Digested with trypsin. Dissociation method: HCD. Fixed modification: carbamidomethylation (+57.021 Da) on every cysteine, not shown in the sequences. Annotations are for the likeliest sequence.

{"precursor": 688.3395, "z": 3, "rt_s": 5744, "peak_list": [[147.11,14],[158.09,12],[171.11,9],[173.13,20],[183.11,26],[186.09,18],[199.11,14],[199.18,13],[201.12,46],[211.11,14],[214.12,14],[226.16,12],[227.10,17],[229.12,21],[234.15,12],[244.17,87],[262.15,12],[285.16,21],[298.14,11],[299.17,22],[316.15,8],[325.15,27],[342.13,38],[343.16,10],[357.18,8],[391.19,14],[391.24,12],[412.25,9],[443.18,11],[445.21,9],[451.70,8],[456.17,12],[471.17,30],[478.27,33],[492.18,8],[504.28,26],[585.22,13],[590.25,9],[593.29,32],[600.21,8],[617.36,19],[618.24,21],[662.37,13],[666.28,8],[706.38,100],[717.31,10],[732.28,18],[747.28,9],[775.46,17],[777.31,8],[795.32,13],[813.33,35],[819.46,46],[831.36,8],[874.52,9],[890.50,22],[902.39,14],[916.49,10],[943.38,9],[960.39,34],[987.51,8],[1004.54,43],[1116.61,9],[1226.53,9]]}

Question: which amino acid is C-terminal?
It is lysine (K).

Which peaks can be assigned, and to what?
{"y1": 147.11, "y2": 244.17, "y3": 391.24, "y4": 478.27, "y5": 593.29, "y6": 706.38, "y7": 819.46, "y8": 890.50, "y9": 1004.54, "b2": 229.12, "b3": 343.16, "b7": 813.33, "b8": 960.39, "y2-H2O": 226.16, "b2-H2O": 211.11, "b3-H2O": 325.15, "b6-H2O": 666.28, "b7-H2O": 795.32, "b11-H2O": 1226.53, "a2": 201.12, "int NA-CO": 158.09, "int NA": 186.09, "int PE-CO": 199.11, "int VN": 214.12, "int PE": 227.10, "int IDS-H2O": 298.14, "int NAI": 299.17, "int IDS": 316.15, "int PED": 342.13, "int NAII": 412.25, "int NPED": 456.17, "int PEDE": 471.17, "int PEDEF": 618.24, "int PEDEFV": 717.31}

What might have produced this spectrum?
  EVNPEDEFVNAIIDSFPK	confident, 99%
Probable co-eluting peptide: VANLIEEFNDDIAILESR (3+, m/z 687.69): b2 171.11, y2 262.15, b3 285.16, y3 391.19, y4 504.28, y5 617.36